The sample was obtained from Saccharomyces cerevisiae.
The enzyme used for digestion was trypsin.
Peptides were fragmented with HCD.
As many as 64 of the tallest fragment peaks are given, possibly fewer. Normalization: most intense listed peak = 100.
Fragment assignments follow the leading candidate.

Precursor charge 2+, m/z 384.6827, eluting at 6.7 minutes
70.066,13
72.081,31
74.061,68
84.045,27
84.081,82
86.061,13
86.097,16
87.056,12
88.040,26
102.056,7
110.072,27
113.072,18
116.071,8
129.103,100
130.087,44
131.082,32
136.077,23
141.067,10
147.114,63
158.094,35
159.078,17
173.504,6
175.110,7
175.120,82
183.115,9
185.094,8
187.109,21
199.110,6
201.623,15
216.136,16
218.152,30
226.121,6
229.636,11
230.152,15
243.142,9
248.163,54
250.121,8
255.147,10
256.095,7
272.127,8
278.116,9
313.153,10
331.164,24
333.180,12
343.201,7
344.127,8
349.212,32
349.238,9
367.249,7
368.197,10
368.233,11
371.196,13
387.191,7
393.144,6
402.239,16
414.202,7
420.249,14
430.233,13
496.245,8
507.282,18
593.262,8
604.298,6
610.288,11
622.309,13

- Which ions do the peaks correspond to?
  {"129.10": "y1-18", "84.08": "imm K-17", "74.06": "imm T", "147.11": "y1", "130.09": "y1-17", "131.08": "a2", "218.15": "y2", "88.04": "imm D", "136.08": "imm Y", "159.08": "b2", "87.06": "imm N", "333.18": "y3", "610.29": "y5", "141.07": "b2-18", "496.25": "y4", "593.26": "y5-17", "256.10": "b3-17", "393.14": "int(NYD)"}

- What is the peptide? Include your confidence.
  * GTNYDAK (0.98)
Probably mixed in: SKDVTDSATTK (3+), giving b2 216.14, y2 248.16, b3 331.16, y3 349.21, y4 420.25, b4 430.23, y5 507.28, y6 622.31